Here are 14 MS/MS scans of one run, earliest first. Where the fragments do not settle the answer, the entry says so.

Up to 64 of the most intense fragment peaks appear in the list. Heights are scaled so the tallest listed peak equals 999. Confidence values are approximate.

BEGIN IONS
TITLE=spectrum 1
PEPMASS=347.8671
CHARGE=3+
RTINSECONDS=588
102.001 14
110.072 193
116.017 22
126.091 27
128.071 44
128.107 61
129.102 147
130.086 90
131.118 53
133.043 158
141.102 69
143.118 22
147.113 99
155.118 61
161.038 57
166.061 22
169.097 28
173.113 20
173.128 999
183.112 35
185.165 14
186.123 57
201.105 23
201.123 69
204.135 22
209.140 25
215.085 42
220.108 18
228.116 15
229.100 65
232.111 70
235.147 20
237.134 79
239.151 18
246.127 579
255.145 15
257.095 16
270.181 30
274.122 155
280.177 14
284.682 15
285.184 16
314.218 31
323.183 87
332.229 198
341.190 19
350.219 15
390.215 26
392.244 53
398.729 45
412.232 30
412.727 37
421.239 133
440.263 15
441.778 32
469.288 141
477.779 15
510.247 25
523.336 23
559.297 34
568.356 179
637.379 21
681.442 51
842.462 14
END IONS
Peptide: SLC[Carbamidomethyl]IVHK[Carbamidomethyl]K 0.75; else something unlisted 0.25
Fragment matches: immonium H (110.072), y1-18 (129.102), y1-17 (130.086), immonium C(cam) (133.043), y1 (147.113), a2 (173.128), b2-18 (183.112), b2 (201.123), internal VH-28 (209.140), y3(2+) (235.147), internal VH (237.134), internal LC[Carbamidomethyl]-28 (246.127), internal LC[Carbamidomethyl] (274.122), y4(2+) (284.682), y2-18 (314.218), internal HK[Carbamidomethyl] (323.183), y2 (332.229), internal IVH (350.219), y6-17(2+) (412.727), y6(2+) (421.239), y3 (469.288), y7(2+) (477.779), internal C[Carbamidomethyl]IVH (510.247), y4 (568.356), y5 (681.442)

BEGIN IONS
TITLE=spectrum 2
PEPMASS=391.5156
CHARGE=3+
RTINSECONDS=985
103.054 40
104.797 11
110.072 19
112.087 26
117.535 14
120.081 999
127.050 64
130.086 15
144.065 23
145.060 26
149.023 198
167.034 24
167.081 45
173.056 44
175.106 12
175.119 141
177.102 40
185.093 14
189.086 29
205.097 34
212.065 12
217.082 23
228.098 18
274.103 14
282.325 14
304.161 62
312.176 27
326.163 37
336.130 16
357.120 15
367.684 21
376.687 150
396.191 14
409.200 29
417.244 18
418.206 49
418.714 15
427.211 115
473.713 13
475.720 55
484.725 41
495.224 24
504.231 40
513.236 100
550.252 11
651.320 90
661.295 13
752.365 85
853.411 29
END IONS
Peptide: FGDTTD[Dehydrated]HIER 0.85; else something unlisted 0.15
Fragment matches: immonium H (110.072), immonium R-17 (112.087), immonium F (120.081), internal GD-28 (145.060), internal GD (173.056), y1 (175.119), a2 (177.102), internal DT-28 (189.086), b2 (205.097), internal DT (217.082), internal GDT (274.103), y2 (304.161), y5(2+) (326.163), internal TD[Dehydrated]H (336.130), y6-18(2+) (367.684), y6(2+) (376.687), y3 (417.244), y7-18(2+) (418.206), y7(2+) (427.211), y8-18(2+) (475.720), y8(2+) (484.725), y9-18(2+) (504.231), y9(2+) (513.236), y5 (651.320), y6 (752.365), y7 (853.411)

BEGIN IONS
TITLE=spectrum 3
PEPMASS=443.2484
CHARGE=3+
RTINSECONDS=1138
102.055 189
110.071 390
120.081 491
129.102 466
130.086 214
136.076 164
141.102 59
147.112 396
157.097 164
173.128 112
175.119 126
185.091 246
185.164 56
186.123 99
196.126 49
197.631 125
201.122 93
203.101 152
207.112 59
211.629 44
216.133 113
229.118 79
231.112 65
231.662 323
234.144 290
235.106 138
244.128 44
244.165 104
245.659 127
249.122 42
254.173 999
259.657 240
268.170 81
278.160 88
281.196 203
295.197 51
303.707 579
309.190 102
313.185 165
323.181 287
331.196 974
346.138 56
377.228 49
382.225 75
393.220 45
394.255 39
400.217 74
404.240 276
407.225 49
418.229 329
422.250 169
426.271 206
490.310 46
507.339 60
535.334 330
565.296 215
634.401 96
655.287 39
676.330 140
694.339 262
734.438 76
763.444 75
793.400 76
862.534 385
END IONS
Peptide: HK[Carbamidomethyl]VLVEFSPSK 0.45; else H[Carbamidomethyl]KVLVEFSPSK 0.25; else something unlisted 0.30
The peaks do not settle the modification site.
Fragment matches for the leading candidate: immonium E (102.055), immonium H (110.071), immonium F (120.081), y1-18 (129.102), y1-17 (130.086), y1 (147.112), y3-18(2+) (157.097), internal SP (185.091), internal VE-28 (201.122), internal FS-28 (207.112), b3(2+) (211.629), y2-18 (216.133), internal VE (229.118), y2 (234.144), internal FS (235.106), b4-17(2+) (259.657), b4(2+) (268.170), b5-17(2+) (309.190), y3-18 (313.185), b2 (323.181), y3 (331.196), b6(2+) (382.225), a3 (394.255), y4-18 (400.217), b3-18 (404.240), y4 (418.229), b3 (422.250), a4 (507.339), b4 (535.334), y5 (565.296), b5 (634.401), y6-18 (676.330), y6 (694.339), b6 (763.444), y7 (793.400)

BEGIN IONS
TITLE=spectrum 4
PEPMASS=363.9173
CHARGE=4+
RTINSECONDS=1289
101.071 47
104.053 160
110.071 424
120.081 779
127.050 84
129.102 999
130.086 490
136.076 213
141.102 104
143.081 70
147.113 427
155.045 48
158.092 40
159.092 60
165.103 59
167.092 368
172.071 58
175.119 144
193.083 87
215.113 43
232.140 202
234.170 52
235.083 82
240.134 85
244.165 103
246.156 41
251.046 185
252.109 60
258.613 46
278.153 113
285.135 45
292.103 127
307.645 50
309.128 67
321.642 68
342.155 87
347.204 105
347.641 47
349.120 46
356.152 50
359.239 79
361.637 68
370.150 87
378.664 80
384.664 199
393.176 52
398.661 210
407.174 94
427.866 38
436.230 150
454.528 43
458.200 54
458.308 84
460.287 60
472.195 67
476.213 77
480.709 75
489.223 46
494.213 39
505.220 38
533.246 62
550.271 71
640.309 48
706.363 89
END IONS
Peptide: GNHYFH[Carbamidomethyl]FQSMK 0.70; else something unlisted 0.30
Fragment matches: immonium Q (101.071), immonium M (104.053), immonium H (110.071), immonium F (120.081), y1-18 (129.102), y1-17 (130.086), immonium Y (136.076), y1 (147.113), b2-17 (155.045), b2 (172.071), internal NH (252.109), y2 (278.153), b3-17 (292.103), b3 (309.128), internal FH[Carbamidomethyl] (342.155), b6-17(2+) (398.661), b6(2+) (407.174), y9(3+) (427.866), b4 (472.195), y4-17 (476.213), b7(2+) (480.709), internal FH[Carbamidomethyl]F (489.223), internal YFH[Carbamidomethyl] (505.220), y5 (640.309)

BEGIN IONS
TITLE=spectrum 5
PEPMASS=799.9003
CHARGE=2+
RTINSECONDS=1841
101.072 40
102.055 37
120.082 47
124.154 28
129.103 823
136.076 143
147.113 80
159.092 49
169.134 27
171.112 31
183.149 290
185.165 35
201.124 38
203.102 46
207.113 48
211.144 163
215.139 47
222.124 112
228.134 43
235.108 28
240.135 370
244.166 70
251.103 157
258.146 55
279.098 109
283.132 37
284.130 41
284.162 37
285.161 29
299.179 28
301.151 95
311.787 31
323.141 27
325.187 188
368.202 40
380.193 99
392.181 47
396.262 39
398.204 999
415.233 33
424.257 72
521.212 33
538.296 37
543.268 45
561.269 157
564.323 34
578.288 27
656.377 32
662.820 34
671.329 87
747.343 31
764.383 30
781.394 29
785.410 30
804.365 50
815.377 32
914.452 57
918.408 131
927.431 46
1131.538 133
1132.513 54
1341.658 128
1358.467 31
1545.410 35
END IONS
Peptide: unassigned

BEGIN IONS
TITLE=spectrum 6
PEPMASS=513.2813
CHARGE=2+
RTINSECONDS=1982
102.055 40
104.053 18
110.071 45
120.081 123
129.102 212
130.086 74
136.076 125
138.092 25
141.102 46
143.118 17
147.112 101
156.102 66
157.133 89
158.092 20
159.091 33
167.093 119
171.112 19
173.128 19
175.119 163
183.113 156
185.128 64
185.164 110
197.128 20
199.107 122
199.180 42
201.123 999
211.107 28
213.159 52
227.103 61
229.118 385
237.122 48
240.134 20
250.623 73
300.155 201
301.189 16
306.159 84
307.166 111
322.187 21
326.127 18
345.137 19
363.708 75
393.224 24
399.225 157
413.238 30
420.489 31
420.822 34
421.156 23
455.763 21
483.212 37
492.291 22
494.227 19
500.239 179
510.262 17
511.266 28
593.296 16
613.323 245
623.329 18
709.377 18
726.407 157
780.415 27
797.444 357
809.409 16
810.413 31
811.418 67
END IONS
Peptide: DIALLH[Carbamidomethyl]MR 0.75; else something unlisted 0.25
Fragment matches: immonium M (104.053), immonium H (110.071), internal IA-28 (157.133), y1-17 (158.092), y1 (175.119), internal IA (185.128), a2 (201.123), b2-18 (211.107), b2 (229.118), b3 (300.155), y2 (306.159), y4(2+) (307.166), internal H[Carbamidomethyl]M (326.127), y5(2+) (363.708), y6(2+) (399.225), b4 (413.238), y7(2+) (455.763), y3-17 (483.212), internal ALLH[Carbamidomethyl] (492.291), y3 (500.239), y4 (613.323), y5-17 (709.377), y5 (726.407), y6-17 (780.415), y6 (797.444)

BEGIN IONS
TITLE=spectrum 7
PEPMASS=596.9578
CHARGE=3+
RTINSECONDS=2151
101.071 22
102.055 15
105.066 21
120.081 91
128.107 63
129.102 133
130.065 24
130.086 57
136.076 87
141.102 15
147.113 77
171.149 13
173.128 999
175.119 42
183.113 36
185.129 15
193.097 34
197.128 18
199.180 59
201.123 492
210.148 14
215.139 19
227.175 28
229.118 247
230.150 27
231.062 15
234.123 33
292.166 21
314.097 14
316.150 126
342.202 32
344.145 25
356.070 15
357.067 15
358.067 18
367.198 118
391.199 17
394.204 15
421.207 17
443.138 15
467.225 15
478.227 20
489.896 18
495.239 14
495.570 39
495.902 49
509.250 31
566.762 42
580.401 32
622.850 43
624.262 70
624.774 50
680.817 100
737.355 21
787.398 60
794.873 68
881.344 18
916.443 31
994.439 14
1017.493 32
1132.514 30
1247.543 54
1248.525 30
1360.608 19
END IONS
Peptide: SIDLLDDTEYK[Carbamidomethyl]EYK 0.65; else something unlisted 0.35
Fragment matches: immonium E (102.055), y1-18 (129.102), y1-17 (130.086), immonium Y (136.076), y1 (147.113), a2 (173.128), b2-18 (183.113), internal LL-28 (199.180), b2 (201.123), internal LL (227.175), internal ID (229.118), internal DD (231.062), y2-18 (292.166), b3 (316.150), internal IDL (342.202), internal LDD (344.145), y5(2+) (394.204), y3-18 (421.207), internal EYK[Carbamidomethyl] (478.227), y7(2+) (509.250), y8(2+) (566.762), y10(2+) (680.817), y11(2+) (737.355), y5 (787.398), y12(2+) (794.873), y6 (916.443), y7 (1017.493), y8 (1132.514), y9 (1247.543)

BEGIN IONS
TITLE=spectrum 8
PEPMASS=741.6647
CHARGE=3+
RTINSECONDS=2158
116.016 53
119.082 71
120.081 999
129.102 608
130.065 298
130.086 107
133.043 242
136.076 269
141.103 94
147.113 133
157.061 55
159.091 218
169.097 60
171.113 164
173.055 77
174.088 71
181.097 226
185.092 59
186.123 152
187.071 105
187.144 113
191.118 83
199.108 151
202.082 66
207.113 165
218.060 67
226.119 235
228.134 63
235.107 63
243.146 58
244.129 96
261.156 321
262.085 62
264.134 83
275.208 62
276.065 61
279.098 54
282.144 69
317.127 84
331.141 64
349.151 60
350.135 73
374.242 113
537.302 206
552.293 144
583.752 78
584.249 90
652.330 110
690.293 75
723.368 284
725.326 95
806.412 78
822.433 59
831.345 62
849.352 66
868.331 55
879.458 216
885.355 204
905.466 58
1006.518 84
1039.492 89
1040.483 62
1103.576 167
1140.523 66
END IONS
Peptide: DGFGK[Carbamidomethyl]YC[Carbamidomethyl]PTTC[Carbamidomethyl]GVADYLNK 0.60; else [Carbamidomethyl]-DGFGKYC[Carbamidomethyl]PTTC[Carbamidomethyl]GVADYLNK 0.10; else something unlisted 0.30
The peaks do not settle the modification site.
Fragment matches for the leading candidate: immonium F (120.081), y1-18 (129.102), y1-17 (130.086), immonium C(cam) (133.043), immonium Y (136.076), y1 (147.113), internal VA (171.113), b2 (173.055), internal PT-18 (181.097), internal AD (187.071), internal PT (199.108), internal C[Carbamidomethyl]G (218.060), internal LN (228.134), y2-18 (243.146), y2-17 (244.129), y2 (261.156), internal TC[Carbamidomethyl] (262.085), internal DY (279.098), internal C[Carbamidomethyl]GV (317.127), internal ADY (350.135), y3 (374.242), y4 (537.302), b10-18(2+) (583.752), b10-18(2+) M+1 (584.249), y5 (652.330), y6 (723.368), b6 (725.326), y7 (822.433), b7-17 (868.331), y8 (879.458), b7 (885.355), y9 (1039.492)

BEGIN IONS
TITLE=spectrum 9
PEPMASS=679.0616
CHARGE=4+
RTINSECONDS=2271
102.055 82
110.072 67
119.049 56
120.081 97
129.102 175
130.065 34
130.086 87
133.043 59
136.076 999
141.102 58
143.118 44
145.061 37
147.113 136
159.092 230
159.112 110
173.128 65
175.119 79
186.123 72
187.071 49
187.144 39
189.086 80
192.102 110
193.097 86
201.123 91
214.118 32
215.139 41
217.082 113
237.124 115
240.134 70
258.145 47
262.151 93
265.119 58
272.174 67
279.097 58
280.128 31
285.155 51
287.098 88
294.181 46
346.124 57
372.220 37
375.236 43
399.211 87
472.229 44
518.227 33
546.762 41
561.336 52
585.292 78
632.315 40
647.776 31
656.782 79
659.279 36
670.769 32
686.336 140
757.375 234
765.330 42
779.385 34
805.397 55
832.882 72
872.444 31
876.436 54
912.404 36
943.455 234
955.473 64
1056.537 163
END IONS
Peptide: YTEK[Carbamidomethyl]DAGESGYDNGIIWATWHSR 0.30; else something unlisted 0.70
Fragment matches: immonium E (102.055), immonium H (110.072), immonium Y (136.076), internal SG (145.061), immonium W (159.092), y1 (175.119), internal DA (187.071), internal ES-28 (189.086), internal ES (217.082), a2 (237.124), y2 (262.151), b2 (265.119), internal YD (279.097), internal NGI (285.155), internal DNG (287.098), y3 (399.211), y7(2+) (472.229), y4 (585.292), y5 (686.336), y6 (757.375), y7 (943.455), y8 (1056.537)

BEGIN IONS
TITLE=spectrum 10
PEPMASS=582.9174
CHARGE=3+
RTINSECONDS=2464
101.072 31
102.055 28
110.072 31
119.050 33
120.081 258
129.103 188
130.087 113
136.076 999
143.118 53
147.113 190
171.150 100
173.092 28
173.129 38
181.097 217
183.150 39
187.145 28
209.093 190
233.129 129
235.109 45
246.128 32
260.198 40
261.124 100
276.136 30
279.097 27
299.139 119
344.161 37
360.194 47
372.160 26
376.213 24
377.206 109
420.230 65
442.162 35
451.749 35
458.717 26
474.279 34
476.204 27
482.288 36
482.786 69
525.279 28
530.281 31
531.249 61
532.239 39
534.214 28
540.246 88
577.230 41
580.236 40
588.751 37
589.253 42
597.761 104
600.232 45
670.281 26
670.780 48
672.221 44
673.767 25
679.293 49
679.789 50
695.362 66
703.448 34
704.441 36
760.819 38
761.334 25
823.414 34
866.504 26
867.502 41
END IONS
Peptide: not identified

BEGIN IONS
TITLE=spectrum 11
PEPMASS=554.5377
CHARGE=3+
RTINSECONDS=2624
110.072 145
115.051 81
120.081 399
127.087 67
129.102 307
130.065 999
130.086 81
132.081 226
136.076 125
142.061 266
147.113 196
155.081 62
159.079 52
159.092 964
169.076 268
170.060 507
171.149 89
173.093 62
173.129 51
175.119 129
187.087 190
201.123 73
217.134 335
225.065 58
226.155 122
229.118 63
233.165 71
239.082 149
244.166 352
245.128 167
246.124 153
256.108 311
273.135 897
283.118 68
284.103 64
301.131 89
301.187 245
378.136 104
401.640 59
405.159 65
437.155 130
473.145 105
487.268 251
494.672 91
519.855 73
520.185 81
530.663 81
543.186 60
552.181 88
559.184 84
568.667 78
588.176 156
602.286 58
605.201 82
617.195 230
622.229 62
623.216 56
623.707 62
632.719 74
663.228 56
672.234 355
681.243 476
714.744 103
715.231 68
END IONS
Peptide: NWPFC[Carbamidomethyl]SDDDWGPK + a calcium ion in place of two protons (+37.947 Da) (site open) 0.90
Fragment matches: immonium F (120.081), internal GP-28 (127.087), y1-18 (129.102), y1-17 (130.086), y1 (147.113), internal GP (155.081), immonium W (159.092), internal PF-28 (217.134), y2-18 (226.155), y2 (244.166), internal PF (245.128), a2 (273.135), b2-18 (283.118), b2-17 (284.103), b2 (301.131), y3 (301.187), internal PFC[Carbamidomethyl] (405.159), y4 (487.268), y9(2+) (559.184), y5 (602.286), y10-18(2+) (623.707), y10(2+) (632.719), y11-18(2+) (672.234), y11(2+) (681.243)

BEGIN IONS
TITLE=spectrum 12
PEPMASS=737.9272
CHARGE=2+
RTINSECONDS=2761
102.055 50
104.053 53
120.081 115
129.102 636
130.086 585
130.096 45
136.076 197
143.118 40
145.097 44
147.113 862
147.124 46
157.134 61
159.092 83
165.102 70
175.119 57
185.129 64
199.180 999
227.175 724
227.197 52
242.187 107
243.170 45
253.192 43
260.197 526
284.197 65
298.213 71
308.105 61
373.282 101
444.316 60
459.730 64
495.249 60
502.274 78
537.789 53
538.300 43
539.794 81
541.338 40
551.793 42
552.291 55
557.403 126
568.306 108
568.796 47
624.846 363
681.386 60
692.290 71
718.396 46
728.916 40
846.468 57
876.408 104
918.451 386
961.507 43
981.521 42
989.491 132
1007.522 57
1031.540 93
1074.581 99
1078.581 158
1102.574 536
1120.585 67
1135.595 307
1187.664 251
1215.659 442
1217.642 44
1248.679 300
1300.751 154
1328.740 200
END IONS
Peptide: LILGPGETDIALLK and a sodium ion in place of a proton (+21.982 Da), position not fixed by the fragments 0.90
Fragment matches: y1-18 (129.102), y1-17 (130.086), y1 (147.113), internal IA-28 (157.134), internal IA (185.129), a2 (199.180), b2 (227.175), y2-18 (242.187), y2-17 (243.170), y2 (260.197), internal ILG (284.197), internal IAL (298.213), y3 (373.282), y4 (444.316), y10(2+) (539.794), y5 (557.403), y11(2+) (568.306), y12(2+) (624.846), y13(2+) (681.386), precursor-18(2+) (728.916), b9 (918.451), y9 (981.521), b10 (1031.540), a11 (1074.581), y10 (1078.581), b11 (1102.574), y11 (1135.595), a12 (1187.664), b12 (1215.659), y12 (1248.679), a13 (1300.751), b13 (1328.740)

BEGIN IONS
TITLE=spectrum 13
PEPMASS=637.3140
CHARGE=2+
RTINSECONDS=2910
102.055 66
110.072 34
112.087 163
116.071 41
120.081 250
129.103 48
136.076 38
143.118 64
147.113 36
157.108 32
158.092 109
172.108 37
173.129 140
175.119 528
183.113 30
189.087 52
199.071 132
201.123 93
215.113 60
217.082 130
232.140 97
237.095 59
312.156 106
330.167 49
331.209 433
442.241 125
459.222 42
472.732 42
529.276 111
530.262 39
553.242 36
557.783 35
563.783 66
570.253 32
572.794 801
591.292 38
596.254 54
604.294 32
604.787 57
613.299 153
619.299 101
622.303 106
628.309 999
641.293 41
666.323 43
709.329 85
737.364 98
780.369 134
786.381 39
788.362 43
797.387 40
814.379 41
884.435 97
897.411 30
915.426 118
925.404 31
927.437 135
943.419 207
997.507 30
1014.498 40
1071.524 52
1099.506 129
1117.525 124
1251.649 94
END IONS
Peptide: no confident match

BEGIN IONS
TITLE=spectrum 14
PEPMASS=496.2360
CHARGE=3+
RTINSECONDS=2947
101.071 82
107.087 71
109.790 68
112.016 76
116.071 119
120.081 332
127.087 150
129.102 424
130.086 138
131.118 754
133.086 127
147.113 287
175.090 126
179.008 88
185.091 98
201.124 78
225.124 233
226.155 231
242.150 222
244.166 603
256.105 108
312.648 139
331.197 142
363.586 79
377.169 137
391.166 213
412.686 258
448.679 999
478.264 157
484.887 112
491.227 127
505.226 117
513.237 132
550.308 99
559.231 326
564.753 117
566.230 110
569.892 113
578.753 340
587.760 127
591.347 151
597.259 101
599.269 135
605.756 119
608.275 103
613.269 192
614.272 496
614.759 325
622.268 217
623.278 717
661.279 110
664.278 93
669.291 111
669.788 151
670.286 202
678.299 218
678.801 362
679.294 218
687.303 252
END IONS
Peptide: LQAMGLEDLFSPK + a calcium ion in place of two protons (+37.947 Da) (site open) 0.90
Fragment matches: immonium Q (101.071), immonium F (120.081), y1-18 (129.102), y1-17 (130.086), y1 (147.113), internal SP (185.091), b2-17 (225.124), y2-18 (226.155), b2 (242.150), y2 (244.166), y3 (331.197), y4 (478.264), y9-18(2+) (513.237), y10-18(2+) (578.753), y10(2+) (587.760), y5 (591.347), y11-18(2+) (614.272), y11-17(2+) (614.759), y11(2+) (623.278), y12-18(2+) (678.299), y12-17(2+) (678.801), y12(2+) (687.303)

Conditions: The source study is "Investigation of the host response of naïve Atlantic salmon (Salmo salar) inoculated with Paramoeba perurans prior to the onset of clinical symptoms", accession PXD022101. Sample: Salmo salar. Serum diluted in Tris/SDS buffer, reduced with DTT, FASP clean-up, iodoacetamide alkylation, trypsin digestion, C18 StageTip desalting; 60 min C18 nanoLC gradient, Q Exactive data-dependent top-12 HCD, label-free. Conditions of this sample: material: blood serum. The digestion used trypsin. Mass spectrometer: Q Exactive. Fragmentation method: HCD.